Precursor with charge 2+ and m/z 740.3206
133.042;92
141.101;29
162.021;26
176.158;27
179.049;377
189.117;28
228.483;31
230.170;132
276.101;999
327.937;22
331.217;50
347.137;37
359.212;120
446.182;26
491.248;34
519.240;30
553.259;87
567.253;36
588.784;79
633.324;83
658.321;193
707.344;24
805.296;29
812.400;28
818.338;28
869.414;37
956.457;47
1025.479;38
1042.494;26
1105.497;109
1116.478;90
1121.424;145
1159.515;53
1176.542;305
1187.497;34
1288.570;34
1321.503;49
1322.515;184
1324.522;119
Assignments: C(cam) immonium = 133.042, y1 = 179.049, intact tag = 230.170, y2 = 276.101, a1 = 331.217, y3 = 347.137, b1 = 359.212, a2 = 491.248, b2 = 519.240, b8^2 = 567.253, b3-17 = 658.321, y8 = 805.296, b6-17 = 869.414, b8-17 = 1116.478, y10 = 1121.424
Sequence: [+229.1629]-EC[+57.0215]RPGGSC[+57.0215]APC[+57.0215] (99%)
Mods: a TMT 6/10/11-plex tag on the N-terminus, carbamidomethylation on C2, carbamidomethylation on C8 and carbamidomethylation on C11
Formula: C54[13C]4H95N18[15N]O20S3
Precursor mass error: -0.1 ppm
Intensity explained: 61%
Bonds covered: 6 of 10
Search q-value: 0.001
Protein: Ephrin type-B receptor 4 (EPHB4, P54760)
Taxon: Homo sapiens
Specificity: one end was not made by the enzyme

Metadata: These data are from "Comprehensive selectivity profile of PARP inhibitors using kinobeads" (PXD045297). Biological source: Homo sapiens. Experimental condition: material: lysate mix of HEK293, K-562, HepG2 cells and placenta; method: kinobeads pull-down, TMT labelled. The proteins underwent trypsin digestion.